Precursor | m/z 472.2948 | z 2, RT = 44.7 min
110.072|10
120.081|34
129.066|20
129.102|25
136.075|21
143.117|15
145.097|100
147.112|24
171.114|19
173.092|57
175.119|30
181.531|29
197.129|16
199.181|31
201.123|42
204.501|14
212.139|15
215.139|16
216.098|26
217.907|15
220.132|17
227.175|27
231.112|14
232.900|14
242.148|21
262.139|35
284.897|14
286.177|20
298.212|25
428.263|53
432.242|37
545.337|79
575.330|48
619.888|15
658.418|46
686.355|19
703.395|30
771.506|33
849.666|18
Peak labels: y1-H2O at 129.102; a2 at 145.097; y1 at 147.112; b2 at 173.092; y2 at 262.139; b3 at 286.177; internal-ALL at 298.212; y4 at 432.242; y5 at 545.337; y6 at 658.418; y7 at 771.506
ID: TALLIAVDK, probability 99%
Molecular formula: C43H78N10O13 | Error: +0.1 ppm | Bonds covered: 6 of 8 | Source protein: 2-5A-dependent ribonuclease (Rnasel, Q05921) | Location: 275-283 | Organism: Mus musculus | Precursor neutral mass: 942.575 Da

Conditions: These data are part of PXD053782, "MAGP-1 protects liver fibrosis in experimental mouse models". Taxonomy: Mus musculus. Recorded for this sample: material: liver extracellular matrix scaffold; genotype: wild type (Mfap2+/+ littermate); treatment: carbon tetrachloride (CCl4) injection; time: 8 weeks of CCl4; extract: decellularized insoluble matrix, in-solution digest. Digestion was done with trypsin. Instrument and fragmentation method: LTQ Orbitrap Elite, HCD.